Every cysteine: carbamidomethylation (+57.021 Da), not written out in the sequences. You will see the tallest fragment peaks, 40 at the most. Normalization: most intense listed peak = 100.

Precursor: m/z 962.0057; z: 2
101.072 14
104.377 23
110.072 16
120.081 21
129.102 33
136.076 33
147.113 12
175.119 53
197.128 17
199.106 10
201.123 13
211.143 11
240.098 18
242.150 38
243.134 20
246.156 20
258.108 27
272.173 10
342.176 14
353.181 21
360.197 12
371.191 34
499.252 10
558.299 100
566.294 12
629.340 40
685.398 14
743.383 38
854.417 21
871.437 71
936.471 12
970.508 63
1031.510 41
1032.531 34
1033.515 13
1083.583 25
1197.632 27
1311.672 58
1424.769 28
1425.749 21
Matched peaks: y1 (175.119); y2 (246.156); y3 (360.197); y5 (558.299); y6 (629.340); y7 (743.383); y8 (871.437); y9 (970.508); y10 (1083.583); y11 (1197.632); y12 (1311.672); y13 (1424.769); b3 (242.150); b4 (371.191); b5 (499.252); y8-17 (854.417); b4-18 (353.181); b9-17 (936.471); a2 (101.072); PT internal (199.106); EQ-18 internal (240.098); IE internal (243.134); EQ internal (258.108); LNN internal (342.176)
Proposed peptide: GAIEQLNNLVQNAPTNAR - 0.99
PTMs: none; Molecular formula: C80H135N27O28; Calculated monoisotopic mass: 1921.9970 Da; Matched intensity: 71%; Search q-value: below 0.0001; Measured neutral mass: 1921.997 Da; Order not shown by the fragments: G1-I3, P14-T15

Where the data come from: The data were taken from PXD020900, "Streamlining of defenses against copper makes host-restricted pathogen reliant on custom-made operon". Sampled organism(s): Bordetella bronchiseptica. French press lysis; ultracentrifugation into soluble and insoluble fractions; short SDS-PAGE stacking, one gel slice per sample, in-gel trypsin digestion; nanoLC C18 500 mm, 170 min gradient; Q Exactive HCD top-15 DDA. Sample conditions: material: cells; medium: Stainer-Scholte medium. Digest: trypsin. Measurements were performed with Q Exactive as the instrument.